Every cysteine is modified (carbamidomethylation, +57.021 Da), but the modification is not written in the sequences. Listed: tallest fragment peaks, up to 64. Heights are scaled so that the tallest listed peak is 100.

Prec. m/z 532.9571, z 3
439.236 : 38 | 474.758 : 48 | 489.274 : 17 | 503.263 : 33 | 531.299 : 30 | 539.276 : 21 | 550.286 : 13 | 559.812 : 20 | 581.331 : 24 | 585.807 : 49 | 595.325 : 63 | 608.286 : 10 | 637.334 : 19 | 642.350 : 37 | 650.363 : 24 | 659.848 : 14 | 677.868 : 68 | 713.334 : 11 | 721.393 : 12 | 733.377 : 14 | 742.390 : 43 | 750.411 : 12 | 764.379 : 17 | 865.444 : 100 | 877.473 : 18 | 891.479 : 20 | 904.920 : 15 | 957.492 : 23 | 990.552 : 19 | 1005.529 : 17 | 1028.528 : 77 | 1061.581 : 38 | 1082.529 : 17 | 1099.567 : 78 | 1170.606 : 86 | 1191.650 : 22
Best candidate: IEALAAAAREHGLQF
Probability: 99%
Chemical formula: C71H113N21O21
Monoisotopic mass: 1595.8420 Da
Precursor mass error: +4.7 ppm
Intensity explained: 43%
Backbone bonds with an ion: 7 of 14
Observed mass: 1595.849 Da
Order not shown by the fragments: A8-F15
Matched peaks: 957.492 [y8], 1028.528 [y9], 1099.567 [y10], 550.286 [y10²⁺], 1170.606 [y11], 585.807 [y11²⁺], 642.350 [y12²⁺], 677.868 [y13²⁺], 742.390 [y14²⁺], 713.334 [y6-NH3], 733.377 [y14-H2O²⁺]

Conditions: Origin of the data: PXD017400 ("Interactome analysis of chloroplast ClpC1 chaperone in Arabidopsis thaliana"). Sample origin: Arabidopsis thaliana. Experimental condition: material: rosette leaf, StrepTactin affinity eluate. The peptides come from proteins digested with trypsin. Tandem mass spectra were obtained on Q Exactive.